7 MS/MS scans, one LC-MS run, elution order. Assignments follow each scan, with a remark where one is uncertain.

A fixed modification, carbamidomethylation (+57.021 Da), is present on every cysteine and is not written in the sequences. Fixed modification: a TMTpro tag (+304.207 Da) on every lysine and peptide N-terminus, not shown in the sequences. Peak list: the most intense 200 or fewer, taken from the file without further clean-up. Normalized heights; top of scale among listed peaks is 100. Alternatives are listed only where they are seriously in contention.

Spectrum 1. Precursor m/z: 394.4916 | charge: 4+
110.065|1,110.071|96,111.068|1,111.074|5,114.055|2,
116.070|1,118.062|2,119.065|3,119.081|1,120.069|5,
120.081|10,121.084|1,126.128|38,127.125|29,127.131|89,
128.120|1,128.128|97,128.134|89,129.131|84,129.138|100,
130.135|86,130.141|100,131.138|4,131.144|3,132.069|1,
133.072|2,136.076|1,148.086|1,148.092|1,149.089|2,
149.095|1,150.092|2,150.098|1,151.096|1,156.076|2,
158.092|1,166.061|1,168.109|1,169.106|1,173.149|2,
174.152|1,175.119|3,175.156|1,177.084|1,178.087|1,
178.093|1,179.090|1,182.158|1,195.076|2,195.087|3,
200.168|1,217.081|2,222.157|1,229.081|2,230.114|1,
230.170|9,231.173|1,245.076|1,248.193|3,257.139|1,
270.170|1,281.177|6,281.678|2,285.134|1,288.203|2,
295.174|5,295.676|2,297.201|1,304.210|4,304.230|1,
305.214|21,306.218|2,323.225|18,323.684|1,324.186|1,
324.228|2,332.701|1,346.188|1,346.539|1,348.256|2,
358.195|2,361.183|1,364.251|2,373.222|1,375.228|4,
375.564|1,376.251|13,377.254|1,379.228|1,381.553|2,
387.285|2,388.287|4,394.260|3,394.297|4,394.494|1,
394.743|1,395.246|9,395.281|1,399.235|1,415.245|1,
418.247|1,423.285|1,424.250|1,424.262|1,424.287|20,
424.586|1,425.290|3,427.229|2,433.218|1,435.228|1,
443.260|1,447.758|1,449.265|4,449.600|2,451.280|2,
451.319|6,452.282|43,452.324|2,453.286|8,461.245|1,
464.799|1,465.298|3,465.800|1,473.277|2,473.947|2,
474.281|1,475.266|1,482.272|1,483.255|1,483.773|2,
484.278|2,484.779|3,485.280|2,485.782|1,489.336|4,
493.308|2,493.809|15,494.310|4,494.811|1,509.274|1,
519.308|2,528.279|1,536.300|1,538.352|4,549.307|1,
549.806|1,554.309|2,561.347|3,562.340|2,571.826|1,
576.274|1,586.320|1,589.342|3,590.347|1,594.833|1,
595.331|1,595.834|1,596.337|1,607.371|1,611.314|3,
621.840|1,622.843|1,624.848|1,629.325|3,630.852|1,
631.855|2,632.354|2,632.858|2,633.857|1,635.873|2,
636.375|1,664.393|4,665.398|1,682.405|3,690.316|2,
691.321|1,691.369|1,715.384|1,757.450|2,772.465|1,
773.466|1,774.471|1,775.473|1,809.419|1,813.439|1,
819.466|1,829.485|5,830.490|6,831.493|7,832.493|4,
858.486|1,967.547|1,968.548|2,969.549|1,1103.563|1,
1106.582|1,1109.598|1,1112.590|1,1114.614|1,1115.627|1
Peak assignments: nothing assigned
First choice: unknown
Neutral mass: 1573.937 Da

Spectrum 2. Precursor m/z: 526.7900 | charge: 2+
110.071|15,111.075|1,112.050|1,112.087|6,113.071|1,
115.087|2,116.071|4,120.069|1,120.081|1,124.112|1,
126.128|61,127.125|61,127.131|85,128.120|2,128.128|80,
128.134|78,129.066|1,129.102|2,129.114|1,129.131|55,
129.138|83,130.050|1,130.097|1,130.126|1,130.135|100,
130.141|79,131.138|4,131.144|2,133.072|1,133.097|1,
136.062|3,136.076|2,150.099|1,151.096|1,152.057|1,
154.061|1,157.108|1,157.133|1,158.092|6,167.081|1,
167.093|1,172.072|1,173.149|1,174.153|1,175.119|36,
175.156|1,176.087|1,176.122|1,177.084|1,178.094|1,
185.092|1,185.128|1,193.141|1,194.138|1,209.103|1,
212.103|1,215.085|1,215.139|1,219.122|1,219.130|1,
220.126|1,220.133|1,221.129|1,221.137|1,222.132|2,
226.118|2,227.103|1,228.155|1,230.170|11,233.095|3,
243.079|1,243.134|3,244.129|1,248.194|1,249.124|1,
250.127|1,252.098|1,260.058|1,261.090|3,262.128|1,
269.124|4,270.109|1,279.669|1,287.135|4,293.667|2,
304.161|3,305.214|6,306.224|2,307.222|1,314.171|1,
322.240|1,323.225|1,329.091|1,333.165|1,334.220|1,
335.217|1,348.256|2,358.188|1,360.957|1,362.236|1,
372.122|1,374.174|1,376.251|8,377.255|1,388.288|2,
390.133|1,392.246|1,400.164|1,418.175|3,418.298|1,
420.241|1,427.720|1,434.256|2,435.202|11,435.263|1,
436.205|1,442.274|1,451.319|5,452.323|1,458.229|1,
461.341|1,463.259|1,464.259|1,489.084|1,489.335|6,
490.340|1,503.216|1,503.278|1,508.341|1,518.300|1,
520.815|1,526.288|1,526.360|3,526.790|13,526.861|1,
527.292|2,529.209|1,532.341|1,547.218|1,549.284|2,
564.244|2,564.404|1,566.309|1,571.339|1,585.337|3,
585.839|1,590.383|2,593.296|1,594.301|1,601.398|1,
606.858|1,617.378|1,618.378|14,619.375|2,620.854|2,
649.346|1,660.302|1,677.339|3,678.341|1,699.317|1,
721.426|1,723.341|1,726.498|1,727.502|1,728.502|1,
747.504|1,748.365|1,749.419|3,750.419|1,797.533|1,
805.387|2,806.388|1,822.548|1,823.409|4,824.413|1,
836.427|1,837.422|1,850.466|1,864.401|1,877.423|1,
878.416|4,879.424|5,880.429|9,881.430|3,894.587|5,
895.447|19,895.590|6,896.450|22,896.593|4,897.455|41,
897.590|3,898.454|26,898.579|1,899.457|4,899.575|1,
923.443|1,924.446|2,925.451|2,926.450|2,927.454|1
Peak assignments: nothing assigned
First choice: unassigned
Neutral mass: 1051.565 Da

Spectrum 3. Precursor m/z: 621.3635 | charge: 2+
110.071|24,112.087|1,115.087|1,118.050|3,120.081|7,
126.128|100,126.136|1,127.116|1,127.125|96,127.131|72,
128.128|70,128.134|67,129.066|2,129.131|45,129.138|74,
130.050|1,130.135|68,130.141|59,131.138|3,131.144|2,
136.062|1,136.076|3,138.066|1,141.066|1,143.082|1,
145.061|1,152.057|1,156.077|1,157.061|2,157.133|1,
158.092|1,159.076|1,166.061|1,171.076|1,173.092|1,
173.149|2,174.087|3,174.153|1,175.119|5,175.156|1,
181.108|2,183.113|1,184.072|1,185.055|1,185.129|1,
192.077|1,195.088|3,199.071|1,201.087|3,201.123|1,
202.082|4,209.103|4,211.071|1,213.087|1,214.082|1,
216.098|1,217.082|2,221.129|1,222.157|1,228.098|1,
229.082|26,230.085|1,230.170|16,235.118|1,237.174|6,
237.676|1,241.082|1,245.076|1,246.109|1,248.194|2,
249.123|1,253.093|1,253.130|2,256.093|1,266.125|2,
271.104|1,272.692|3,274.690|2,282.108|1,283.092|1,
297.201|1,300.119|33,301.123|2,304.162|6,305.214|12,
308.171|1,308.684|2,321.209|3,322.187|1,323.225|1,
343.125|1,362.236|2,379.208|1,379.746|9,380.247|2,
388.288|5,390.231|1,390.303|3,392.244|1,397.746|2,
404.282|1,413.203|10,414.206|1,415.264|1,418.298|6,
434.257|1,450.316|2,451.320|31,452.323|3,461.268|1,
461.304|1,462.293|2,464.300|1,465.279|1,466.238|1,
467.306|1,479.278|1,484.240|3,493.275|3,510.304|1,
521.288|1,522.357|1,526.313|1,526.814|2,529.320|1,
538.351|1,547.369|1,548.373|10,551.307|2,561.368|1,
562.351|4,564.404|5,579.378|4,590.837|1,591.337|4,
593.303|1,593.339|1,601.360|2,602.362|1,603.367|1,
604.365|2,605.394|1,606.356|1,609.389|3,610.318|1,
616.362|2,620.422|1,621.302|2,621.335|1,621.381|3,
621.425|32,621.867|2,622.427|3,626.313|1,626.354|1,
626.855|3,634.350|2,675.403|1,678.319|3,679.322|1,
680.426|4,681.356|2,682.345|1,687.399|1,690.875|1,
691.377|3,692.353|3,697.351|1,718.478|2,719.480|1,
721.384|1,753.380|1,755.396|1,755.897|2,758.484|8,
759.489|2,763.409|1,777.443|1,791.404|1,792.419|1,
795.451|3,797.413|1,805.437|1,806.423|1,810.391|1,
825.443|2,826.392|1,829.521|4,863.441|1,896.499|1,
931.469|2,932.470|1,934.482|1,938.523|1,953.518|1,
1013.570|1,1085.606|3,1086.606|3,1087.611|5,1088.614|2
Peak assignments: nothing assigned
First choice: none found
Neutral mass: 1240.712 Da

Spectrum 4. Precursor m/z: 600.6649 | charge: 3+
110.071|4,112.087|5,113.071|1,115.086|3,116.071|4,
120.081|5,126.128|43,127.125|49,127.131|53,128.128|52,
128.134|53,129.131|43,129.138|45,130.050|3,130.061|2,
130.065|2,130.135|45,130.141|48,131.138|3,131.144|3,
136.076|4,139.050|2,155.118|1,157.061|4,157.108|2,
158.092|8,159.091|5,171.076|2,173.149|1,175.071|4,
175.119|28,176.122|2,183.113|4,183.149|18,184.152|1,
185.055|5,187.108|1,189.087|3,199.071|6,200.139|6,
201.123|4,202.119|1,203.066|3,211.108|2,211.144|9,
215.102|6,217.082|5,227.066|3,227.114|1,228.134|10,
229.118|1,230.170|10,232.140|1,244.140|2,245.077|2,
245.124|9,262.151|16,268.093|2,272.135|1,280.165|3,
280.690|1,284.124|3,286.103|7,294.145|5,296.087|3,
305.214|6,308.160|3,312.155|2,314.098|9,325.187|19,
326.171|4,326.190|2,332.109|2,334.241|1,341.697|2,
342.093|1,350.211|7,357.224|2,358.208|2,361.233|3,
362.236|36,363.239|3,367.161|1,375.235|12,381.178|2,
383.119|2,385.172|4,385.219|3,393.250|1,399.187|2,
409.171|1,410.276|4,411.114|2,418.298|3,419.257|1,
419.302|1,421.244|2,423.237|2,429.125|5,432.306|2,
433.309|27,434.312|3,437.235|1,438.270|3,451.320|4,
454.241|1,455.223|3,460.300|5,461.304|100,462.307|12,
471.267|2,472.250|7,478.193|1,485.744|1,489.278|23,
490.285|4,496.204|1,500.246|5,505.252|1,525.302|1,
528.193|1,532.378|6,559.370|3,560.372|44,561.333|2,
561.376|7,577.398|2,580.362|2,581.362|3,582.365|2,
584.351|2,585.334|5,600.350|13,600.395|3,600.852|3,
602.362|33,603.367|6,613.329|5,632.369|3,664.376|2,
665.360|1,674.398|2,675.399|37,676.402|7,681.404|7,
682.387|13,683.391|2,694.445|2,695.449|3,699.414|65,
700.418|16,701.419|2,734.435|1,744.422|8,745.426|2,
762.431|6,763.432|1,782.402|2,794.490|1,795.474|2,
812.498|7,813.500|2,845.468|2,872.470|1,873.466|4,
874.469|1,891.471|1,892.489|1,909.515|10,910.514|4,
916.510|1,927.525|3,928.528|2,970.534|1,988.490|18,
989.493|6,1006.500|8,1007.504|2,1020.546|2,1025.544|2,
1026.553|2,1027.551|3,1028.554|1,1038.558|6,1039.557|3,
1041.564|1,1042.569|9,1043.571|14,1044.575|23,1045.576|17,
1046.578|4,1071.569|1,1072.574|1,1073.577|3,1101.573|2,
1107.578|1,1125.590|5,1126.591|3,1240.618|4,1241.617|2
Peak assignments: nothing assigned
First choice: none found
Neutral mass: 1798.973 Da

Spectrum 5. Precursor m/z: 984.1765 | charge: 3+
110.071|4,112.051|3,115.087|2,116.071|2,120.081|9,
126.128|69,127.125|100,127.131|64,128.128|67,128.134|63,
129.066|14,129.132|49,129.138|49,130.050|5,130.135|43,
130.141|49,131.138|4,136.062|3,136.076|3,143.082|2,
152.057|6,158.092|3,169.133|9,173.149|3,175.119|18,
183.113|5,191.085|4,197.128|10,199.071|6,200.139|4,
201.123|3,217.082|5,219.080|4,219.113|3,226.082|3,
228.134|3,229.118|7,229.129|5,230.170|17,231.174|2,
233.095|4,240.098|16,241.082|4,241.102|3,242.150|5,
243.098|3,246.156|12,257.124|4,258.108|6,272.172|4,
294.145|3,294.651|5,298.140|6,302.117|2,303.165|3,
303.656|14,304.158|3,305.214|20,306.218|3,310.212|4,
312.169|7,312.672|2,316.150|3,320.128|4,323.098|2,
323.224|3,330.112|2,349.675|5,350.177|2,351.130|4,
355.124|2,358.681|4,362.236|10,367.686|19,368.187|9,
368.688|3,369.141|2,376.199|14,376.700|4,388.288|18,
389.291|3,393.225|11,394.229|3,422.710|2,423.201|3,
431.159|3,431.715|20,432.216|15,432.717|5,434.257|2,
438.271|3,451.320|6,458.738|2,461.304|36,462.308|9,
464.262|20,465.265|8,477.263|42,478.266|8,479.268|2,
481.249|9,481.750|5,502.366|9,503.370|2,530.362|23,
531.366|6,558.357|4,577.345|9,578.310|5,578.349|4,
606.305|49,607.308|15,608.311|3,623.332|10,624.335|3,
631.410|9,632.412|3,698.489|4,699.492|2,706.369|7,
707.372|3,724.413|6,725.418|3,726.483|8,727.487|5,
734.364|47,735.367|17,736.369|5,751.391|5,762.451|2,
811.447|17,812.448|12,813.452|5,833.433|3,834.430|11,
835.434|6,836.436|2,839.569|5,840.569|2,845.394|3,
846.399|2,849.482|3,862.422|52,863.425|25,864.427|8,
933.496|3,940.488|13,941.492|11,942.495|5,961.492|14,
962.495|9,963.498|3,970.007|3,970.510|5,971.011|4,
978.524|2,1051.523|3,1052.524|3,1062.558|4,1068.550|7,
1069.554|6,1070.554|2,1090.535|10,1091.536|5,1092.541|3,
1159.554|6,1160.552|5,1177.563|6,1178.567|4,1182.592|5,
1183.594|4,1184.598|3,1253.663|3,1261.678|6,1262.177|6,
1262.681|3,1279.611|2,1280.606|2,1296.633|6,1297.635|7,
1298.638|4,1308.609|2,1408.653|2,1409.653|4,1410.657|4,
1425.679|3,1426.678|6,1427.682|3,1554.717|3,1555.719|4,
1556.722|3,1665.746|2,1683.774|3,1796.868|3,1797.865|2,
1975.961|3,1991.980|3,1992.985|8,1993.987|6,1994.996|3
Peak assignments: nothing assigned
First choice: none found
Neutral mass: 2949.508 Da
Part of the spectrum fits: GDEQQVESMTPKPVLQEENNQESFIAFAR/4 at m/z 983.25, with 175.119 [y1] | 246.156 [y2] | 393.225 [y3] | 464.262 [y4] | 477.263 [b2] | 577.345 [y5] | 606.305 [b3] | 724.413 [y6] | 734.364 [b4] | 811.447 [y7] | 862.422 [b5] | 940.488 [y8] | 961.492 [b6] | 1068.550 [y9] | 1090.535 [b7] | 1177.563 [b8] | 1182.592 [y10] | 1296.633 [y11] | 1308.609 [b9] | 1409.653 [b10] | 1425.679 [y12] | 1554.717 [y13] | 1991.980 [y17]

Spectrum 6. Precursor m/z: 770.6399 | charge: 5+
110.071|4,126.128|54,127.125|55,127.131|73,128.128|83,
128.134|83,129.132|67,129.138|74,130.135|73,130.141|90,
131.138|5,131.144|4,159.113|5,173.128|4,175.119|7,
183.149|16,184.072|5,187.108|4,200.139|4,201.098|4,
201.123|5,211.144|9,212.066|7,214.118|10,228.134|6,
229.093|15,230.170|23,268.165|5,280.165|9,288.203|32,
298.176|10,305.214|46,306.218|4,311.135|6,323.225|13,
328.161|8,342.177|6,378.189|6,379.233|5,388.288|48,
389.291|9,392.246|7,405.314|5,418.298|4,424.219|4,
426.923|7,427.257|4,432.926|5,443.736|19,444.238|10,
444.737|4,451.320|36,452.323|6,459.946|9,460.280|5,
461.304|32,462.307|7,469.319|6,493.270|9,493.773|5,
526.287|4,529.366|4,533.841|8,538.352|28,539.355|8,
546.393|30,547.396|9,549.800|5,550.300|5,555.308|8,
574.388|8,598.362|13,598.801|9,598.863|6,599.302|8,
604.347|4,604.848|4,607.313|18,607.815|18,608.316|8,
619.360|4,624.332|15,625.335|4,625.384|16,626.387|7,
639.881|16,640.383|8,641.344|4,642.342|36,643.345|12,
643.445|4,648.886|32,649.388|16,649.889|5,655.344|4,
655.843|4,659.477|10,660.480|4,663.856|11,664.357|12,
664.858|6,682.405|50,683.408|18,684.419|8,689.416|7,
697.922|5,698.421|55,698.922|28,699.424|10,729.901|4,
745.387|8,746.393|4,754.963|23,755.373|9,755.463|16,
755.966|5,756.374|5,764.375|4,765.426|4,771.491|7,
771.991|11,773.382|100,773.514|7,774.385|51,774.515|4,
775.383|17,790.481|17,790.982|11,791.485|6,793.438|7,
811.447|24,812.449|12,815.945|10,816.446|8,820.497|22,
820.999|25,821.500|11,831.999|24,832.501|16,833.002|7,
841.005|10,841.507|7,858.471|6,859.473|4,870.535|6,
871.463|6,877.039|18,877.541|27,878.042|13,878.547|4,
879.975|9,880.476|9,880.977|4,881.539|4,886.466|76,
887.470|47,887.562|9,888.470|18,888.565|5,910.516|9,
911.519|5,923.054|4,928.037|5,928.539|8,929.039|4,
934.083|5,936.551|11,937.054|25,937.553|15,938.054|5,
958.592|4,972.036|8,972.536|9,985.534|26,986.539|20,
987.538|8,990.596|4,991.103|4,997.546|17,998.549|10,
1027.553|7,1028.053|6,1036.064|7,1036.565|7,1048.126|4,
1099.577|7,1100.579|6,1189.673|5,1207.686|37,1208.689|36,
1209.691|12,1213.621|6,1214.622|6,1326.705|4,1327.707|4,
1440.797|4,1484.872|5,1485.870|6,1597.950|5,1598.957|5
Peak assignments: nothing assigned
First choice: not identified
Neutral mass: 3848.163 Da
Part of the spectrum fits: SYSMIVNNLLKPISVEGSSK/4 at m/z 770.45, with 451.320 [y1] | 538.352 [y2] | 555.308 [b2] | 625.384 [y3] | 642.342 [b3] | 682.405 [y4] | 773.382 [b4] | 811.447 [y5] | 886.466 [b5] | 910.516 [y6] | 985.534 [b6] | 997.546 [y7] | 1099.577 [b7] | 1207.686 [y9] | 1213.621 [b8] | 1326.705 [b9]

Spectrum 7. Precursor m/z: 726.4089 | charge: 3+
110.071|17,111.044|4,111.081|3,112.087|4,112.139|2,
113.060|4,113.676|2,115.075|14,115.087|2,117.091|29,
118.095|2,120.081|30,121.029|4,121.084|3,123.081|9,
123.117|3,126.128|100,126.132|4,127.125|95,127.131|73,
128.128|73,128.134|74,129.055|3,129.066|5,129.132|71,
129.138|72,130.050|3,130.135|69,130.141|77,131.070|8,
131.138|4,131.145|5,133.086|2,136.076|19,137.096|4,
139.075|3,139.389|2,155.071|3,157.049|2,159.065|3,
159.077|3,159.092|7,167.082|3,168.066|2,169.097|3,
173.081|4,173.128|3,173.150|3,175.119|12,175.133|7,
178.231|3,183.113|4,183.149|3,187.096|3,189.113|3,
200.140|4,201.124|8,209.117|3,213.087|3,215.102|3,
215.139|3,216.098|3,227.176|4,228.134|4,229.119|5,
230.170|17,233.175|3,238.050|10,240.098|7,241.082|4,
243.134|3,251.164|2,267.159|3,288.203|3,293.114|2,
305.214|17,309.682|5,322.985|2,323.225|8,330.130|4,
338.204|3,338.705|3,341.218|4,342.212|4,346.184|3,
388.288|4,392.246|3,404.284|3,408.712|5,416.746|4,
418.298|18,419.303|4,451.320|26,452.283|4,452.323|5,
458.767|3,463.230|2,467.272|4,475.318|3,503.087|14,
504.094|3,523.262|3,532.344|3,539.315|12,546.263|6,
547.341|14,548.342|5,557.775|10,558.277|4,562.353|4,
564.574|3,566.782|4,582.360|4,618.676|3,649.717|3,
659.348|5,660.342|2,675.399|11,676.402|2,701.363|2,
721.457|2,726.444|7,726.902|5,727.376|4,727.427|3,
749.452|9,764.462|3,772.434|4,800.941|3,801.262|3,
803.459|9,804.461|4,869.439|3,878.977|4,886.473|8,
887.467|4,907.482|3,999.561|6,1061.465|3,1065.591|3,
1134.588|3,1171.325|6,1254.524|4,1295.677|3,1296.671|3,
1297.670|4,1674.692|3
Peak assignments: 126.128 [tag reporter] | 127.125 [tag reporter] | 130.141 [tag reporter] | 128.134 [tag reporter] | 127.131 [tag reporter] | 128.128 [tag reporter] | 129.138 [tag reporter] | 129.132 [tag reporter] | 130.135 [tag reporter] | 120.081 [immonium F] | 305.214 [intact tag] | 175.119 [y1] | 539.315 [b2] | 749.452 [b4] | 886.473 [y8] | 546.263 [y5] | 999.561 [y9] | 131.145 [tag reporter] | 659.348 [y6] | 772.434 [y7] | 126.132 [tag reporter] | 452.283 [b1] | 131.138 [tag reporter] | 112.087 [immonium R-NH3] | 1065.591 [b7] | 121.084 [immonium F M+1] | 346.184 [y3] | 721.457 [a4]
First choice: FSPLTTNLINLLAENGR (confidence 0.90)
Modified residues: only the fixed ones | Formula: C91[13C]7H162N24[15N]2O29 | Precursor error: -5.9 ppm | Share of listed intensity explained: 59% | Backbone bonds with an ion: 11 of 16 | From protein: ATP synthase peripheral stalk subunit OSCP, mitochondrial (ATP5PO, P48047) | Location: 101-117 | Neutral mass: 2176.205 Da | Order taken from the database: P3-L4, T5-N7, A13-E14, N15-G16

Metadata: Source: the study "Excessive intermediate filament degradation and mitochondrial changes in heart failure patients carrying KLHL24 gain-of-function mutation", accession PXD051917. Organism of origin: Homo sapiens. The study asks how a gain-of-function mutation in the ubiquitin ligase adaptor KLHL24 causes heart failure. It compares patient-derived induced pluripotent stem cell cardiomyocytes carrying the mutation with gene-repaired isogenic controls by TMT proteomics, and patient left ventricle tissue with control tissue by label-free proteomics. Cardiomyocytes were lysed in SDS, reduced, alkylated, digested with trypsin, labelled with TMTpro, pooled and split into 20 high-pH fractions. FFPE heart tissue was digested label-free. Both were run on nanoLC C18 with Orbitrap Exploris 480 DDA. The digest was prepared with trypsin. The mass spectrometer used was Orbitrap Exploris 480, with HCD as the fragmentation method.